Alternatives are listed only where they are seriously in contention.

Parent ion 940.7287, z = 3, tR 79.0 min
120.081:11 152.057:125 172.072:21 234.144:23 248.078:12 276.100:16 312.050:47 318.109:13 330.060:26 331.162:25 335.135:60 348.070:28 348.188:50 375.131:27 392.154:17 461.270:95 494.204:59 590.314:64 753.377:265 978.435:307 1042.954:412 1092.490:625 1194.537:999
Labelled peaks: 234.144: y2; 348.188: y3; 461.270: y4; 590.314: y5; 753.377: y6; 172.072: b2; 335.135: b3; 392.154: b4; 331.162: y3-NH3; 978.435: y17-H3PO4 2+; 1042.954: y18-H3PO4 2+; 1092.490: y19-H3PO4 2+; 1194.537: y21-H3PO4 2+; 318.109: b3-NH3; 375.131: b4-NH3; 120.081: F immonium
Suggested sequence: NGYGFVEFEDS[Phospho]RDADDAVYELNSK
Estimated confidence: 0.90
Mass error: +1.5 ppm
Explained intensity: 91%
Bonds covered: 8 of 23
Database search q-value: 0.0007
From protein: Serine/arginine-rich splicing factor 6 (Srsf6, Q3TWW8)
Protein's organism: Mus musculus
Neutral mass: 2819.164 Da
Order taken from the database: N1-G2, F5-V18, S23-K24

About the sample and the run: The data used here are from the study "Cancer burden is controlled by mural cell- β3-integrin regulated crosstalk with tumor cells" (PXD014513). The sample was prepared from Mus musculus. Digested with trypsin. Mass spectrometer: Q Exactive Plus.